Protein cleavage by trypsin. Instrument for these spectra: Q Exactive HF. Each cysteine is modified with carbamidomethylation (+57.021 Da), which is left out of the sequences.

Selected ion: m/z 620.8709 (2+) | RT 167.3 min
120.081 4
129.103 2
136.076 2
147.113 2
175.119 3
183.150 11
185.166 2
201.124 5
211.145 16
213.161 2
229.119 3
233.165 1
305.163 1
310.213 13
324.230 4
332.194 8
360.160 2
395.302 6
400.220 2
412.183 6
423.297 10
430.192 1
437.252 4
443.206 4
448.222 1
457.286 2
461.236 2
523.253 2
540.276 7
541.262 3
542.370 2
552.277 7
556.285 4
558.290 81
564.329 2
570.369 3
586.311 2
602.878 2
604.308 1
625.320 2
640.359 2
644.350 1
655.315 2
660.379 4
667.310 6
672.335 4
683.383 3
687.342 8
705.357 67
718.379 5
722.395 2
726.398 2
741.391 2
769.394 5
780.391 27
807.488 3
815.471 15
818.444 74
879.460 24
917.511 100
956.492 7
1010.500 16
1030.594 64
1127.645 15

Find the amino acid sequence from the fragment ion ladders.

The neutral mass of the precursor (m/z 620.8709, 2+) is 1239.727 Da.

y ions, from the C-terminus, starting at water plus a proton (19.018):
y1 147.113: +128.095 = K
y3 332.194: +185.081 = a gap that could be A + N, or G + Q
y4 461.236: +129.042 = E
y5 558.290: +97.054 = P
y6 705.357: +147.067 = F
y7 818.444: +113.087 = L/I
y8 917.511: +99.067 = V
y9 1030.594: +113.083 = L/I
y10 1127.645: +97.051 = P
Step from the last y ion to MH+: 113.09 = L/I

From the N-terminus, the b series, with one proton (1.007) as its origin:
b2 211.145: +210.138 = a gap that could be L/I + P
b3 324.230: +113.085 = L/I
b4 423.297: +99.067 = V

Result: LPLVLFPE{185.081}K, incomplete where a mass is shown. I and L are not distinguished.

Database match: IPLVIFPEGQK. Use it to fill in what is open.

GQ weighs 185.080, for the gap of 185.081.
Peptide mass: 1239.723 Da (calculated).

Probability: 0.99
Identified fragments: 120.081 -> immonium F, 129.103 -> y(1)-H2O, 147.113 -> y(1), 183.150 -> a(2), 185.166 -> internal LV-CO, 211.145 -> b(2), 213.161 -> internal LV, 310.213 -> internal PLV, 324.230 -> b(3), 332.194 -> y(3), 395.302 -> a(4), 412.183 -> internal PEGQ, 423.297 -> b(4), 461.236 -> y(4), 540.276 -> y(5)-H2O, 541.262 -> y(5)-NH3, 558.290 -> y(5), 564.329 -> y(10)(2+), 570.369 -> internal PLVIF, 687.342 -> y(6)-H2O, 705.357 -> y(6), 818.444 -> y(7), 917.511 -> y(8), 1030.594 -> y(9), 1127.645 -> y(10)